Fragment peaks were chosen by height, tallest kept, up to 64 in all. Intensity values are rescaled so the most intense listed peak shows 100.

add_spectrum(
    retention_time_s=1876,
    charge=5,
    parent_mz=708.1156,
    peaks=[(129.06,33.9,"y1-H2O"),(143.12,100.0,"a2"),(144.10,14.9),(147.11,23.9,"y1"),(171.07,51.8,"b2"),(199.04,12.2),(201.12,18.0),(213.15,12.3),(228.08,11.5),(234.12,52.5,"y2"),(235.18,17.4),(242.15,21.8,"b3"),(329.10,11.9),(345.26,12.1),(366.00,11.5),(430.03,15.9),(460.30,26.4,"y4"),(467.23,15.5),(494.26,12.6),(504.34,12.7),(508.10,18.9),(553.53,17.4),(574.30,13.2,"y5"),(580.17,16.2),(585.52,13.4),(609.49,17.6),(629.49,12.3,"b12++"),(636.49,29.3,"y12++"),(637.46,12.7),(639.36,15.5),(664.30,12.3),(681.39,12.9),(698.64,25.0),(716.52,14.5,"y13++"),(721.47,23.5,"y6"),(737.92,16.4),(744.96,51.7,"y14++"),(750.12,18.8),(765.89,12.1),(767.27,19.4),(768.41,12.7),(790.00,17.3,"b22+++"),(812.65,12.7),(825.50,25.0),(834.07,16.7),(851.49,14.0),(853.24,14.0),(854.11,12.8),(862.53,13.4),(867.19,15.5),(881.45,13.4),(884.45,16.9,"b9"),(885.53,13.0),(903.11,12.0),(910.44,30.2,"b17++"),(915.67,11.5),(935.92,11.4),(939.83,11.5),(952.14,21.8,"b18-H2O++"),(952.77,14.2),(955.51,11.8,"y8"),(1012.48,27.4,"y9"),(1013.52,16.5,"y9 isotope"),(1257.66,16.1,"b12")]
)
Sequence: GLAEGDHGFHVHQFGDN(deam)TQGC(cam)TSAGPHFNPESK (prob. 50%); else GLAEGDHGFHVHQ(deam)FGDNTQGC(cam)TSAGPHFNPESK (prob. 30%); else GLAEGDHGFHVHQFGDNTQ(deam)GC(cam)TSAGPHFNPESK (prob. 5%); else GLAEGDHGFHVHQFGDNTQGC(cam)TSAGPHFNPESK selected as M+1 (prob. 5%)
Species: Sus scrofa

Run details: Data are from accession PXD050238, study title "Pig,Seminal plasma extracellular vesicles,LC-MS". The sample was sourced from Sus scrofa domesticus. Experimental condition: strain: Yorkshire; material: seminal plasma extracellular vesicles; extract: ultracentrifugation-isolated vesicles, urea lysis, FASP trypsin digest. Digestion of the proteins employed trypsin. Precursors were fragmented using HCD; instrument: Orbitrap Fusion. Low-resolution MS/MS; allow 0.5 m/z on fragment masses.